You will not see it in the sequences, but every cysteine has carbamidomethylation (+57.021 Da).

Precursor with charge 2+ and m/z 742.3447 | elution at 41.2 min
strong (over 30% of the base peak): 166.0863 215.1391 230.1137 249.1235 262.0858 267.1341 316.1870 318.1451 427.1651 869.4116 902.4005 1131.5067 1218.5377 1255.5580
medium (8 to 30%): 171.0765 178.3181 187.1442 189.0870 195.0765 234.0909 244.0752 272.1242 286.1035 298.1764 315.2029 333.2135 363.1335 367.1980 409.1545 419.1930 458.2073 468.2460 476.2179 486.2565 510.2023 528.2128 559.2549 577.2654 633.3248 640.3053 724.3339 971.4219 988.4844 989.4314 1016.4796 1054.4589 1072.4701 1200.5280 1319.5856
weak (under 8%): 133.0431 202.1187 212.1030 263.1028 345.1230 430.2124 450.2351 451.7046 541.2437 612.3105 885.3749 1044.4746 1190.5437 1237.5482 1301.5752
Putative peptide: TQPREEQFNSTF
Estimated probability: 99%
Elemental formula: C64H94N18O23
Calculated monoisotopic mass: 1482.6739 Da
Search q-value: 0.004
Peptide ends: one end was not made by the enzyme
Order not shown by the fragments: T1-Q2, P3-E5, E6-Q7, N9-S10
Fragment annotation: y1 (166.0863); y2 (267.1341); b2 (230.1137); b5 (612.3105); b7 (869.4116); b8 (1016.4796); y2-H2O (249.1235); y10-NH3 (1237.5482); b2-H2O (212.1030); b10-NH3 (1200.5280); b11-NH3 (1301.5752); a2 (202.1187); a8 (988.4844); internal PREEQ (640.3053)

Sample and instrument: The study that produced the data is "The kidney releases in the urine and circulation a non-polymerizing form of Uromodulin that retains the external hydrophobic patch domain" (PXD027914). organism=Homo sapiens. The study asks whether a non-polymerizing form of uromodulin that keeps the external hydrophobic patch (THP+EHP) exists in urine and serum. Uromodulin was immunoprecipitated from human urine (after removing polymerizing THP) or from serum and digested with trypsin or chymotrypsin to map its C terminus by LC-MS/MS with different fragmentation modes. Proteolytic enzyme: chymotrypsin. Frag. method: HCD.